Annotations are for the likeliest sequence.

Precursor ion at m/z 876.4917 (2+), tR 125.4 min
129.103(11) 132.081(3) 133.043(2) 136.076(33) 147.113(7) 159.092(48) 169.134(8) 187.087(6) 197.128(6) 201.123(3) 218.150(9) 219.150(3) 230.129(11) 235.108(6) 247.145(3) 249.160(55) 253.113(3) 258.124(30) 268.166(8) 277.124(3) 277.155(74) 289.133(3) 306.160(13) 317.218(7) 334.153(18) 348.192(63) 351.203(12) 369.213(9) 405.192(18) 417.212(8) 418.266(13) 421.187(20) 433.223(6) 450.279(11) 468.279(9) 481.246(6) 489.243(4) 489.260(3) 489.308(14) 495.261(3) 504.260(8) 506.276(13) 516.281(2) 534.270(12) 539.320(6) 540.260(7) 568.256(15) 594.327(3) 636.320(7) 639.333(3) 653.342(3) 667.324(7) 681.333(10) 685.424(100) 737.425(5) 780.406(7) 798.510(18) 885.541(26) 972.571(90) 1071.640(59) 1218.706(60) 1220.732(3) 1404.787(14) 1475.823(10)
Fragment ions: 147.113 = y(1), 218.150 = y(2), 317.218 = y(3), 418.266 = y(4), 685.424 = y(7), 798.510 = y(8), 885.541 = y(9), 972.571 = y(10), 1071.640 = y(11), 1218.706 = y(12), 1404.787 = y(13), 1475.823 = y(14), 277.155 = b(2), 348.192 = b(3), 534.270 = b(4), 681.333 = b(5), 780.406 = b(6), 129.103 = y(1)-H2O, 201.123 = y(2)-NH3, 249.160 = a(2), 506.276 = a(4), 653.342 = a(5), 169.134 = int. PV-CO, 197.128 = int. PV, 219.150 = int. FV-CO, 230.129 = int. AW-CO, 235.108 = int. YA, 247.145 = int. FV, 258.124 = int. AW, 268.166 = int. PVA, 306.160 = int. WF-CO, 334.153 = int. WF, 369.213 = int. PVAT, 405.192 = int. AWF, 421.187 = int. YAW, 433.223 = int. WFV, 468.279 = int. PVATV, 504.260 = int. AWFV, 539.320 = int. PVATVA, 568.256 = int. YAWF, 136.076 = imm(Y), 159.092 = imm(W)
Sequences that fit:
1. IYAWFVSSIPVATVAK (99%)
Mods: none; Elemental formula: C86H130N18O21; Precursor mass error: +1.7 ppm; Backbone bonds with an ion: 12 of 15; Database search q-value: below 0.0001; From protein: Protein HTATIP2 (NEMVEDRAFT_v1g244837, A7SF50); Position in protein: 196-211; Organism: Nematostella vectensis; Residues the ladder does not order: I1-Y2, P10-A12

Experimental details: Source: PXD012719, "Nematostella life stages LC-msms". Source organism: Nematostella vectensis. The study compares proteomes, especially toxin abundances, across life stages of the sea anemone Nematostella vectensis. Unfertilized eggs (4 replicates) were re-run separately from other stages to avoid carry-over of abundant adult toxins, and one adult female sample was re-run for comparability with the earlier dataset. Protease: trypsin. Precursors were fragmented using HCD; instrument: Q Exactive.